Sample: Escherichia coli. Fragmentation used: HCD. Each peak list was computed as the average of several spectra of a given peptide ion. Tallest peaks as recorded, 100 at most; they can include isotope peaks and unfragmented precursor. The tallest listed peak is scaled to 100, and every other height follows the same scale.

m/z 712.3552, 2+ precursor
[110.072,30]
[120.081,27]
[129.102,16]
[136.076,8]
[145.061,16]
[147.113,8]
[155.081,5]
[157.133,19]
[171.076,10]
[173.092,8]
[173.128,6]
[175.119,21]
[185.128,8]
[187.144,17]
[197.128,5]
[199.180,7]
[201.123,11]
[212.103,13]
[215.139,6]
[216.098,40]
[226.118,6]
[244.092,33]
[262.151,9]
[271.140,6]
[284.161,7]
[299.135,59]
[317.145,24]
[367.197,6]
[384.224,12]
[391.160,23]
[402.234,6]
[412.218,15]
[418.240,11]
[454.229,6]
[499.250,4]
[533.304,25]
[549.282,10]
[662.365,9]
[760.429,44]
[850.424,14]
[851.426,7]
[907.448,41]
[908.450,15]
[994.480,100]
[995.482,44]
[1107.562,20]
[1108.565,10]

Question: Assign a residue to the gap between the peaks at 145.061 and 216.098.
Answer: Observed 71.037, residue mass 71.037, matched to alanine (A).

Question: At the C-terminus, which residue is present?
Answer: R = arginine.

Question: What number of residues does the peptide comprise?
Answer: 15 residues in total.

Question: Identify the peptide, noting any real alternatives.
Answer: SGATISGGMLMGVSR
Conf.: 0.99

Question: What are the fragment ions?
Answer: b(2) = 145.061; int AT-H2O = 155.081; int AT = 173.092; int IS-CO = 173.128; y(1) = 175.119; int TI-CO = 187.144; int TI-H2O = 197.128; int IS = 201.123; int TI = 215.139; b(3) = 216.098; y(2) = 262.151; b(4)-H2O = 299.135; b(4) = 317.145; b(5)-H2O = 412.218; y(4) = 418.240; y(9) 2+ = 454.229; b(6)-H2O = 499.250; y(5) = 549.282; y(6) = 662.365; y(8) = 850.424; y(8) isotope = 851.426; y(9) = 907.448; y(9) isotope = 908.450; y(10) = 994.480; y(10) isotope = 995.482; y(11) = 1107.562; y(11) isotope = 1108.565

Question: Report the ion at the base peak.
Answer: The peak at m/z 994.480 is y(10): the last 10 residues (SGGMLMGVSR), charge 1+.

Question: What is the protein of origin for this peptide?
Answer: Undecaprenyl-diphosphatase (uppP, P60932), residues 175 to 189.